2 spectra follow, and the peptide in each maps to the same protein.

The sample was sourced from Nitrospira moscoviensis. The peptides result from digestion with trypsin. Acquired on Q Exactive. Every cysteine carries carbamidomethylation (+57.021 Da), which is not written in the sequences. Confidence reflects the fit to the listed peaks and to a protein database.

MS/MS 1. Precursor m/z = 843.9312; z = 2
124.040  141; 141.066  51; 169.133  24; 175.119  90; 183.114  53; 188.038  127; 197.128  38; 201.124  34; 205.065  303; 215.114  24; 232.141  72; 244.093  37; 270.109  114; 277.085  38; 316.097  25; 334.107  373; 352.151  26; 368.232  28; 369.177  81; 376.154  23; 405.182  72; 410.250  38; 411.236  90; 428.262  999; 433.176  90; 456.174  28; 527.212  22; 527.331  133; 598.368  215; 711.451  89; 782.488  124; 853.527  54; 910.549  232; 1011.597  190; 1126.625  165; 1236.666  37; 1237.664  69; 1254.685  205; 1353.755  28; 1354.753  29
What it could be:
1. GM(+15.99)EVQDTGAAIAVPVGR (almost certain, 99%)
Peak labels:
y4	428.262
b3	334.107
b2	205.065
y10	910.549
y6	598.368
y13	1254.685
y11	1011.597
y12	1126.625
y5	527.331
y8	782.488
b3-CH4SO	270.109
b4	433.176
y1	175.119
y4-NH3	411.236
y7	711.451
b4-CH4SO	369.177
y2	232.141
a4	405.182
y13-NH3	1237.664
y9	853.527
b2-CH4SO	141.066
y4-H2O	410.250
internal-M(+15.99)E	277.085
internal-VP	197.128
internal-QD	244.093
y13-H2O	1236.666
y14 M+1	1354.753
y14	1353.755
b3-H2O	316.097
y2-NH3	215.114
internal-VP-CO	169.133
internal-M(+15.99)EV	376.154

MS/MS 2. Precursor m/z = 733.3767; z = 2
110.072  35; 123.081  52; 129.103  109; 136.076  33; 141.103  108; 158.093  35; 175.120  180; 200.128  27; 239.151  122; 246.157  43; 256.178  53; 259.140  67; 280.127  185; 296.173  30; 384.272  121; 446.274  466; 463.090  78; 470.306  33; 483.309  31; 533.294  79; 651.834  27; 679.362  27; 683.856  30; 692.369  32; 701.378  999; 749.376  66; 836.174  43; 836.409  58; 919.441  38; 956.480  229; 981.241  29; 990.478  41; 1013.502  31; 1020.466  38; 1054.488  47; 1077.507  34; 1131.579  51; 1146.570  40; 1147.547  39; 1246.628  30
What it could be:
1. VRGVAM(+15.99)SSTDGLTR (almost certain, 99%)
Peak labels:
prec-CH4SO²⁺	701.378
y4	446.274
b10-CH4SO	956.480
y1	175.120
b2-NH3	239.151
y2-NH3	259.140
y7	749.376
y8	836.409
b2	256.178
y10	1054.488
b10	1020.466
y1-NH3	158.093
b11	1077.507
b11-CH4SO	1013.502
b5	483.309
b3-NH3	296.173

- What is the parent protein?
  ATP synthase subunit beta (atpD, A0A0K2G7Z8).

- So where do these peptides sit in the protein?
  VRGVAMSSTDGLTR (60-73), GMEVQDTGAAIAVPVGR (74-90).

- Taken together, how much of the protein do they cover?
  Coverage by residue: 31 of 480 (6%).